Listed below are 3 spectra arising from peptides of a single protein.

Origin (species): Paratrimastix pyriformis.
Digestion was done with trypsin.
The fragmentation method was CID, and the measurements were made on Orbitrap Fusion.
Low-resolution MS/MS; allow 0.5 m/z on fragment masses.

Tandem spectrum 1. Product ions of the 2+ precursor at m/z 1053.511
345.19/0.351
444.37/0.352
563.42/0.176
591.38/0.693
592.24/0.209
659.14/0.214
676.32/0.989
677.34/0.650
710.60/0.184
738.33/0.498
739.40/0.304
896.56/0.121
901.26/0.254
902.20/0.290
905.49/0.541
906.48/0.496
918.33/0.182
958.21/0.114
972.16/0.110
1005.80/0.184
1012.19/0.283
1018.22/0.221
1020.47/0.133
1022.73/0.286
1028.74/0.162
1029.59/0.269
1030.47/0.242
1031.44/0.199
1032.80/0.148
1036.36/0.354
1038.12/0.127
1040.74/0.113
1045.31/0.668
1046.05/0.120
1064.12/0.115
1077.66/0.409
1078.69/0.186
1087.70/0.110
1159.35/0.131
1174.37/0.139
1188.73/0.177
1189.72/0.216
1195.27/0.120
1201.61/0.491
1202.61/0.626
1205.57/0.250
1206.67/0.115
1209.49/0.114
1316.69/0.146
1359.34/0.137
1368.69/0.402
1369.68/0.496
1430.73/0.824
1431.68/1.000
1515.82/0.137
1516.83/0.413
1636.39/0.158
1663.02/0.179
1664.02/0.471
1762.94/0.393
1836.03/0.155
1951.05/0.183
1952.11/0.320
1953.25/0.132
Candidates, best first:
1. [+229.1629]-DVFFYQGDNDQYIPR (near certain)
Ion assignments:
y5	676.32
y7 +ND	905.49
y8 +D	1020.47
y9 +G	1077.66
y10 +Q	1205.57
y11 +Y	1368.69
y12 +F	1515.82
b1 +[+229.1629]-D	345.19
b2 +V	444.37
b3 +F	591.38
b4 +F	738.33
b6 +YQ	1029.59
b8 +GD	1201.61
b10 +ND	1430.73
a3	563.42
b3 isotope	592.24
b4 isotope	739.40
y9 isotope	1078.69
y10 isotope	1206.67

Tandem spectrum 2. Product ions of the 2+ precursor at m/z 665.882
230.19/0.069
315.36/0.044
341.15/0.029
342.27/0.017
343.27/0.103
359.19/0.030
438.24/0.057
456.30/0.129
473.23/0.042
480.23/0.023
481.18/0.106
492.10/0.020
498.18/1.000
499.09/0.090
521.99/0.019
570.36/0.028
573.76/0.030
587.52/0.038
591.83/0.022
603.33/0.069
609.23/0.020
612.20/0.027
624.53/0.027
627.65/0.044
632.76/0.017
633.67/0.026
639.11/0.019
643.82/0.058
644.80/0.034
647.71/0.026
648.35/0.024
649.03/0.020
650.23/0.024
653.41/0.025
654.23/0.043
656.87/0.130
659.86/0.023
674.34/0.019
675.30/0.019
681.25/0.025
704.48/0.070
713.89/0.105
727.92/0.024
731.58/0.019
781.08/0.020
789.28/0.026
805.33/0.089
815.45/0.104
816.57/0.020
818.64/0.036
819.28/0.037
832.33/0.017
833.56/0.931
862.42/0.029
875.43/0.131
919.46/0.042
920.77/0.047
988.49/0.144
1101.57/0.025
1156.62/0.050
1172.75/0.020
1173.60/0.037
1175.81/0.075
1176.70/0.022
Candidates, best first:
1. [+229.1629]-LIFTEPPER (near certain)
Ion assignments:
y4	498.18
y7 +FTE	875.43
y8 +I	988.49
b1 +[+229.1629]-L	343.27
b2 +I	456.30
b3 +F	603.33
b4 +T	704.48
b5 +E	833.56
b8 +PPE	1156.62
y4-H2O	480.23
y4-NH3	481.18
y5-H2O	609.23
b5-H2O	815.45
a1	315.36
p-H2O²⁺	656.87
y4 isotope	499.09
b5-H2O isotope	816.57

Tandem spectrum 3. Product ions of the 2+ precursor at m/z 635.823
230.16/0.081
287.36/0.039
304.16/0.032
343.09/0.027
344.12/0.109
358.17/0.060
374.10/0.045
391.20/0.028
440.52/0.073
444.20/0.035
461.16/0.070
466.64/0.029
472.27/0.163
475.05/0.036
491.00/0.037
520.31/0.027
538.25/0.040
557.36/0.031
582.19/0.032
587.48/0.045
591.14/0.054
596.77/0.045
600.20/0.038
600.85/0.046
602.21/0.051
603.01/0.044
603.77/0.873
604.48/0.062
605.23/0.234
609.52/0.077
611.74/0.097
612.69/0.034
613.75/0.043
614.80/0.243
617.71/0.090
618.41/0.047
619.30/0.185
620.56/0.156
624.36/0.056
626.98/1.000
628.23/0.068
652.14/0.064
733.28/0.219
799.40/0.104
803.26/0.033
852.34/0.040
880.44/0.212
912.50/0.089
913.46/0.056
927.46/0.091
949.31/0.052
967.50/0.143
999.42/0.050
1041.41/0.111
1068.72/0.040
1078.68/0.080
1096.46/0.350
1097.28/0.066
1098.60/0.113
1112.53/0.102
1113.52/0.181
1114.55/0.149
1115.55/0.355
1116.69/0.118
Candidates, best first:
1. [+229.1629]-NQFNFSER (near certain)
Ion assignments:
y2 +ER	304.16
y3 +S	391.20
y4 +F	538.25
y6 +FN	799.40
y7 +Q	927.46
b1 +[+229.1629]-N	344.12
b2 +Q	472.27
b3 +F	619.30
b4 +N	733.28
b5 +F	880.44
b6 +S	967.50
b7 +E	1096.46
y3-NH3	374.10
y4-H2O	520.31
b3-NH3	602.21
a2	444.20
p-H2O²⁺	626.98
b7 isotope	1097.28

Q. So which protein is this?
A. Tubulin gamma chain (PAPYR_7514, A0ABQ8UFI4).

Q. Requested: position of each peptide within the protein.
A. DVFFYQGDNDQYIPR (49-63), NQFNFSER (633-640), LIFTEPPER (653-661).

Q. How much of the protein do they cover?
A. The protein has 1318 residues and they cover 32 of them (2%).